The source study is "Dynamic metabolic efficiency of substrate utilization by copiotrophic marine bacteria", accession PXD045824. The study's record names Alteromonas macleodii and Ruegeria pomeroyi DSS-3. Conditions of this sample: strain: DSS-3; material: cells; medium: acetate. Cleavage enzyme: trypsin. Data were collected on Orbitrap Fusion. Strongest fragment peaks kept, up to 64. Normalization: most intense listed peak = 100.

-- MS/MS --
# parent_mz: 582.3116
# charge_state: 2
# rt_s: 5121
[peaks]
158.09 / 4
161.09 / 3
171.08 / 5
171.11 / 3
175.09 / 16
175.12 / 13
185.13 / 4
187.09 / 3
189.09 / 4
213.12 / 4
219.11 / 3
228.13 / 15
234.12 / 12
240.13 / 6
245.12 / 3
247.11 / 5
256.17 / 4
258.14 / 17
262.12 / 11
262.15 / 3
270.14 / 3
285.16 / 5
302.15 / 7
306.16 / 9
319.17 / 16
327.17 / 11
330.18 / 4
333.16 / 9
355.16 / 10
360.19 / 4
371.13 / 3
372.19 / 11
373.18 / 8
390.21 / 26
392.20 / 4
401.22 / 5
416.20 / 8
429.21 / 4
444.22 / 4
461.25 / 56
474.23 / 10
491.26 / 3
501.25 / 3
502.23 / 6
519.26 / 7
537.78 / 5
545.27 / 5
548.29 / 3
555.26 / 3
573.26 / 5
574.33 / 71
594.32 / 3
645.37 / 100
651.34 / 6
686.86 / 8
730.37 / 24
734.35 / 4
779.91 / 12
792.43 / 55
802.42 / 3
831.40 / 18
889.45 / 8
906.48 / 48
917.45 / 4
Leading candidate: SGLNFALAAGSR
Confidence in the match: 0.99
Other possibilities: none
Mods: none
Molecular formula: C50H82N16O16
Monoisotopic mass: 1162.6095 Da
Explained intensity: 73%
Bonds covered: 9 of 11
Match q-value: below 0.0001
Taxon: Ruegeria pomeroyi
Identified fragments: 158.09 (y_1-NH3), 171.11 (int(GL)), 175.12 (y_1), 185.13 (int(AL)), 219.11 (int(FA)), 228.13 (int(LN)), 234.12 (int(NF-CO)), 240.13 (b_3-H2O), 245.12 (y_2-NH3), 256.17 (int(ALA)), 258.14 (b_3), 262.12 (int(NF)), 262.15 (y_2), 285.16 (int(GLN)), 302.15 (y_3-NH3), 319.17 (y_3), 333.16 (int(NFA)), 355.16 (b_4-NH3), 372.19 (b_4), 373.18 (y_4-NH3), 390.21 (y_4), 444.22 (y_5-NH3), 461.25 (y_5), 501.25 (b_5-H2O), 502.23 (b_5-NH3), 519.26 (b_5), 573.26 (b_6-NH3), 574.33 (y_6), 645.37 (y_7), 792.43 (y_8), 889.45 (y_9-NH3), 906.48 (y_9)
Likely interfering peptide: FWPGEGVGMGK [z=2] - 392.20 (y_4), 491.26 (y_5), 548.29 (y_6), 734.35 (y_8), 831.40 (y_9)